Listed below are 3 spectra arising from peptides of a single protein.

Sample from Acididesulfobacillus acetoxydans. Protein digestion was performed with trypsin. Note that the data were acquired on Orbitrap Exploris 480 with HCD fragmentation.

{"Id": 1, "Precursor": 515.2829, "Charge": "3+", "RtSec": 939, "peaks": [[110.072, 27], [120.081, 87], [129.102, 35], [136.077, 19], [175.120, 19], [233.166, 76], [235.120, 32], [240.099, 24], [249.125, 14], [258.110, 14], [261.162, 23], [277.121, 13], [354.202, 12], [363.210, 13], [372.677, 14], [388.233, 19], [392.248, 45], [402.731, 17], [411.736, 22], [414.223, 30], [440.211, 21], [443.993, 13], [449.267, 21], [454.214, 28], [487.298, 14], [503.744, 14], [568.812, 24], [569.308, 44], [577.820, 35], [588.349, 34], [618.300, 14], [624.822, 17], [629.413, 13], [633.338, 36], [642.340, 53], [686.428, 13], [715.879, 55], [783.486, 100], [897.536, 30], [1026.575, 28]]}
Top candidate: IFEQENPGIKVNR (prob. 99%)
Fragment matches:
m/z 120.08: imm. F
m/z 175.12: y1
m/z 233.17: a2
m/z 240.10: internal EQ-H2O
m/z 249.13: internal FE-CO
m/z 258.11: internal EQ
m/z 261.16: b2
m/z 277.12: internal FE
m/z 388.23: y3
m/z 392.25: y7^2
m/z 449.27: y8^2
m/z 568.81: y10-H2O^2
m/z 569.31: y10-NH3^2
m/z 577.82: y10^2
m/z 629.41: y5
m/z 633.34: y11-H2O^2
m/z 642.34: y11^2
m/z 686.43: y6
m/z 715.88: y12^2
m/z 783.49: y7
m/z 897.54: y8
m/z 1026.58: y9

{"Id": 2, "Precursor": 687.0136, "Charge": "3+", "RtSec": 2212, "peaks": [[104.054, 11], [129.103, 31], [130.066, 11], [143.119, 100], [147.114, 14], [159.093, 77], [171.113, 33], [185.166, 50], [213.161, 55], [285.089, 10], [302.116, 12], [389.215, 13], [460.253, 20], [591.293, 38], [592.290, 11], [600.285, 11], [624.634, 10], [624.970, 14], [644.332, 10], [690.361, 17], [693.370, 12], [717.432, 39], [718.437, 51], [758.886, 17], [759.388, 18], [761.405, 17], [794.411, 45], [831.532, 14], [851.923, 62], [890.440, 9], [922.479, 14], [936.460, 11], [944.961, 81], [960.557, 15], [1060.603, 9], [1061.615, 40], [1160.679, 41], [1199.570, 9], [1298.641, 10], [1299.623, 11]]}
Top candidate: AVWDAMRPELEAVMANQK (prob. 99%)
Fragment matches:
m/z 104.05: imm. M
m/z 129.10: y1-H2O
m/z 143.12: a2
m/z 147.11: y1
m/z 159.09: imm. W
m/z 171.11: b2
m/z 302.12: internal WD
m/z 389.22: y3
m/z 460.25: y4
m/z 591.29: y5
m/z 690.36: y6
m/z 693.37: y12^2
m/z 758.89: y13^2
m/z 759.39: y13^2 isotope
m/z 761.41: y7
m/z 794.41: y14^2
m/z 851.92: y15^2
m/z 890.44: y8
m/z 936.46: y16-NH3^2
m/z 944.96: y16^2
m/z 1298.64: b11

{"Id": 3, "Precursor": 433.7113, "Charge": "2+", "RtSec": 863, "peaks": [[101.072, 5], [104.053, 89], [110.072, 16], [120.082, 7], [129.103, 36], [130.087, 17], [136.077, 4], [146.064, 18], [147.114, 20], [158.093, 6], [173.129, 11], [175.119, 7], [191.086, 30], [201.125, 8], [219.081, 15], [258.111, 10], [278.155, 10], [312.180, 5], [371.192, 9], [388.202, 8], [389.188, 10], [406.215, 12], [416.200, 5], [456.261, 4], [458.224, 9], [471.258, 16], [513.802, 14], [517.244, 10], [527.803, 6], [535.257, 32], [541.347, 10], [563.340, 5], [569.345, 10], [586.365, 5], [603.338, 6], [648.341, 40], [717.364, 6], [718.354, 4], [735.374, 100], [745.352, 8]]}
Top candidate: MSIEQMK (prob. 99%)
Fragment matches:
m/z 101.07: imm. Q
m/z 104.05: imm. M
m/z 129.10: y1-H2O
m/z 130.09: y1-NH3
m/z 147.11: y1
m/z 173.13: internal SI-CO
m/z 191.09: a2
m/z 201.13: internal SI
m/z 219.08: b2
m/z 258.11: internal EQ
m/z 278.16: y2
m/z 371.19: internal IEQ
m/z 388.20: y3-H2O
m/z 389.19: y3-NH3
m/z 406.22: y3
m/z 458.22: internal SIEQ
m/z 517.24: y4-H2O
m/z 535.26: y4
m/z 648.34: y5
m/z 717.36: y6-H2O
m/z 718.35: y6-NH3
m/z 735.37: y6

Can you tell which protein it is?
Bacterial extracellular solute-binding protein (DEACI_0577, A0A8S0XBP5).

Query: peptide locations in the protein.
IFEQENPGIKVNR (65-77), MSIEQMK (365-371), AVWDAMRPELEAVMANQK (384-401).

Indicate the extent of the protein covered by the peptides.
9% of the sequence (38 out of 424 residues).